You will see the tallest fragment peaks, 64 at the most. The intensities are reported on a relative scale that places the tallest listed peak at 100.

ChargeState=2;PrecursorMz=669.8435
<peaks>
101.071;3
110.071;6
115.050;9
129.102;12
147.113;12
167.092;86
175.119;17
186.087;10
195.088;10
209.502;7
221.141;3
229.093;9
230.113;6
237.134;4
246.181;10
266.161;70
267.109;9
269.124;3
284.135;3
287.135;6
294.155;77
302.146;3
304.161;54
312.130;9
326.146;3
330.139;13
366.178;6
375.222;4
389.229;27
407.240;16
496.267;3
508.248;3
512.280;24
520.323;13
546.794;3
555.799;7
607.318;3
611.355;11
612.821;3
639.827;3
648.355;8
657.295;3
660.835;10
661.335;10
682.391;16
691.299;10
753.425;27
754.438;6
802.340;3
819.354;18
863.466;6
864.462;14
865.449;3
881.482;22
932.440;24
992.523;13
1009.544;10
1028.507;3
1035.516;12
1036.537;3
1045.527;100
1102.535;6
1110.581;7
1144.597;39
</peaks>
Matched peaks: 175.119: y_1 +R, 304.161: y_2 +E, 691.299: y_6, 819.354: y_7 +Q, 932.440: y_8 +I, 1045.527: y_9 +L, 1144.597: y_10 +V, 294.155: b_2 +H(cam)V, 407.240: b_3 +L, 520.323: b_4 +I, 1035.516: b_9, 287.135: y_2-NH3, 1028.507: y_9-NH3, 389.229: b_3-H2O, 167.092: a_1, 266.161: a_2, 660.835: parent-H2O^2+, 186.087: QG internal, 101.071: immonium Q, 110.071: immonium H, 661.335: parent-H2O^2+ isotope
Call: H(cam)VLIQGNTDER
Est. probability: 0.80
Competing matches: (cam)-HVLIQGNTDER 0.10
Measured neutral mass: 1337.672 Da

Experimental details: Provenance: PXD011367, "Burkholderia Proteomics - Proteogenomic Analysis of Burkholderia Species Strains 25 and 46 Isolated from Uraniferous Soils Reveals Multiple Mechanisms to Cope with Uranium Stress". The sample originates from Burkholderia sp. H5.7(2011). Conditions of this sample: strain: SRS-46; genome: SAMN08567954; material: cells; treatment: uranyl nitrate; dose: 1000 µM uranium; time: 1 day; medium: 4 M medium with 0.04% yeast extract. The proteins were cleaved with trypsin. Measurements were performed with Q Exactive as the instrument.